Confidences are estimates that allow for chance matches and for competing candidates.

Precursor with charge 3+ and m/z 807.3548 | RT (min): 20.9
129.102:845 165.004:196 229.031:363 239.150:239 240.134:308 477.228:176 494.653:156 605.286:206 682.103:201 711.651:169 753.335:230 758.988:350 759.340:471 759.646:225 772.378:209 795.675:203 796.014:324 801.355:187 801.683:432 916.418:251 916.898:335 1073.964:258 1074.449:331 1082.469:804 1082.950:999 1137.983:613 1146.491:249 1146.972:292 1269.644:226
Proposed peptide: KQGC[+57.0215]DC[+57.0215]EC[+57.0215]LGGGRISHQSQDK
P(correct): 0.90
Alternative assignments: none in contention
Chemical formula: C93H154N34O36S3 | Precursor mass error: -0.1 ppm | Explained intensity: 49% | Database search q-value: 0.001 | Neutral mass: 2419.043 Da | Order not shown by the fragments: G3-D5, C6-L9, G10-H16, S18-K21
Peak annotations: y1-H2O = 129.102, b2-H2O = 239.150, b2-NH3 = 240.134, y4 = 477.228, y5 = 605.286, precursor-H2O+++ = 801.355, precursor-NH3+++ = 801.683, y16++ = 916.418, y19-NH3++ = 1073.964, y19++ = 1082.469, y20-NH3++ = 1137.983, y20++ = 1146.491, y12 = 1269.644

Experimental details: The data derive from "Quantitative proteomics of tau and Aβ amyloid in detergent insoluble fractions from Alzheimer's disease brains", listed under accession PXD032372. Organism(s): Homo sapiens. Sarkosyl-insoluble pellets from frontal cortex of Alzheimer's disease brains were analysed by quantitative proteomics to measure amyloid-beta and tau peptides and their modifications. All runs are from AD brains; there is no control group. Conditions of this sample: material: frontal cortex; clinical group: Alzheimer's disease. The digest was prepared with Lys-N. Run on Orbitrap Eclipse, fragmented with HCD.